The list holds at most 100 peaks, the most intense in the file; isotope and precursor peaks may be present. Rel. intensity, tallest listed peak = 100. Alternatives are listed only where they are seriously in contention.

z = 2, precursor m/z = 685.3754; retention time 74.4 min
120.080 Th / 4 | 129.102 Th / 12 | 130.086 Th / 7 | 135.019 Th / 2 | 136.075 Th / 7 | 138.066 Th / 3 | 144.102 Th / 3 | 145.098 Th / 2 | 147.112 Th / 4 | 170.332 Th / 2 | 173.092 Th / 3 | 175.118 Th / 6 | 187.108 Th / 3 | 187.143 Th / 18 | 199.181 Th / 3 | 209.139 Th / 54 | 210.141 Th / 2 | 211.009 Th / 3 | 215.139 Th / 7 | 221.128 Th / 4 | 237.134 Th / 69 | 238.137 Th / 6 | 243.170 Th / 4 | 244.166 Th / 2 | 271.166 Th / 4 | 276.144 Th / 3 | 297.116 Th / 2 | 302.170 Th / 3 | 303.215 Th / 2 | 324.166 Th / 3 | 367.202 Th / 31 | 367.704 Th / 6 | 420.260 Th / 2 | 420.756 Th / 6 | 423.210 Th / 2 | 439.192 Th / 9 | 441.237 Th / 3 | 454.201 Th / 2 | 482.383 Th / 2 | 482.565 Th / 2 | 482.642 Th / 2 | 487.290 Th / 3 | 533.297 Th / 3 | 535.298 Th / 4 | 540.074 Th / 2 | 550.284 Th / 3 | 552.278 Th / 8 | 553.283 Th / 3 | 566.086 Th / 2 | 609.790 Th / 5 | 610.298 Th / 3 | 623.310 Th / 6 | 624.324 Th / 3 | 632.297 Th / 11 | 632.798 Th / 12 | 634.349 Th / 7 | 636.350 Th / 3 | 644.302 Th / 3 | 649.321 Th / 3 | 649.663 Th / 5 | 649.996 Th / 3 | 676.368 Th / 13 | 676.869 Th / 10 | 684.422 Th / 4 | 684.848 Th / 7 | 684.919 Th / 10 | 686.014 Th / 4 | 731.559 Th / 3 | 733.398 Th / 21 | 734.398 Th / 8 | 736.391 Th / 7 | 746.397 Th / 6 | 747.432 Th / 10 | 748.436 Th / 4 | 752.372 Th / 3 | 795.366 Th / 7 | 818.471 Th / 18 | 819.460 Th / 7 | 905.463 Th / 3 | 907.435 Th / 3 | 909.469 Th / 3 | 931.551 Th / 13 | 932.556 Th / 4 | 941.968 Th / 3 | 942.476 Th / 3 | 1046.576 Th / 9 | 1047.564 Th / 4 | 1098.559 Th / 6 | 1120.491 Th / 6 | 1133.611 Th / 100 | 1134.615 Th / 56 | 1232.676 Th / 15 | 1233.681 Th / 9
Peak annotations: y1 +R at 175.118; y5 at 533.297; y6 +T at 634.349; y7 +L at 747.432; y8 +A at 818.471; y9 +L at 931.551; y10 +D at 1046.576; y11 +S at 1133.611; y12 +V at 1232.676; b2 +HV at 237.134; b3 +S at 324.166; b4 +D at 439.192; b5 +L at 552.278; b6 +A at 623.310; b7 +L at 736.391; a2 at 209.139; prec-H2O++ at 676.368; internal VS at 187.108; internal LT-CO at 187.143; internal LT at 215.139; a2 isotope at 210.141; b2 isotope at 238.137; b5 isotope at 553.283; prec-H2O++ isotope at 676.869; y7 isotope at 748.436; y9 isotope at 932.556; y11 isotope at 1134.615; y12 isotope at 1233.681
Match: HVSDLALTVASTR
Assignment confidence: high, 99%
Theoretical neutral mass: 1368.7361 Da
Precursor mass error: +0.1 ppm
Matched intensity: 60%
Protein: Polyribonucleotide nucleotidyltransferase (pnp, C0CZS2)
Species: [Clostridium] asparagiforme
Neutral mass: 1368.736 Da

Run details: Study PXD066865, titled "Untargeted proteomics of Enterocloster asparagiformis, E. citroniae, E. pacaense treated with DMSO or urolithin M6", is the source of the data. Experimental condition: material: cell lysate; treatment: vehicle (DMSO); time: 4 h. Cleavage enzyme: trypsin. Acquisition instrument: Orbitrap Fusion.